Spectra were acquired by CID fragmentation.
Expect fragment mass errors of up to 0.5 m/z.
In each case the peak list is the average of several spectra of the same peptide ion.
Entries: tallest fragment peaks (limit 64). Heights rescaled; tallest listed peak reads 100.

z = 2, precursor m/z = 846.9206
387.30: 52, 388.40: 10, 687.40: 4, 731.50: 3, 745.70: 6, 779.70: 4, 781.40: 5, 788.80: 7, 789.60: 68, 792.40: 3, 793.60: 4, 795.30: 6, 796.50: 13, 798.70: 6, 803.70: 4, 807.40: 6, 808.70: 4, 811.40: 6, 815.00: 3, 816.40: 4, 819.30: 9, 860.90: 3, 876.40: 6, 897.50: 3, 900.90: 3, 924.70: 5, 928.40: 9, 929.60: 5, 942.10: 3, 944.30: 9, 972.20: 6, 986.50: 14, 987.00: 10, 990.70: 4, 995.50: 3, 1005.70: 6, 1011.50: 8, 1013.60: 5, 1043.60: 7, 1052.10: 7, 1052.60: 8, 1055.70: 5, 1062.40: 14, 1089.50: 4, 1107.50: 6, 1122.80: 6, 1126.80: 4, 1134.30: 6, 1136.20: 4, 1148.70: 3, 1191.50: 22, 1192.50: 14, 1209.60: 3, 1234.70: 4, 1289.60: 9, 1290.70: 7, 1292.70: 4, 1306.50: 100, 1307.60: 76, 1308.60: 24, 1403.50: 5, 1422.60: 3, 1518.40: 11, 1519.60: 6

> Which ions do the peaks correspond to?
387.30 y3; 796.50 y6; 1292.70 y11; 789.60 y13^2; 897.50 b8; 1191.50 b10; 1306.50 b11; 1518.40 b13; 781.40 b7-17; 1289.60 b11-17; 388.40 y3 13C; 1192.50 b10 13C; 1290.70 b11-17 13C; 1307.60 b11 13C; 1519.60 b13 13C

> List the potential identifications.
  DREGIVQVFFDPDR: firm

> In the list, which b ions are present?
b8, b10, b11 and b13.

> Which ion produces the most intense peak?
Ion b11 is the peak at m/z 1306.50: the first 11 residues (DREGIVQVFFD), charge 1+.

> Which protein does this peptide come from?
Aspartate--tRNA ligase (aspS, P21889), residues 40 to 53.

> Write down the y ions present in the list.
y3, y6, y11 and y13.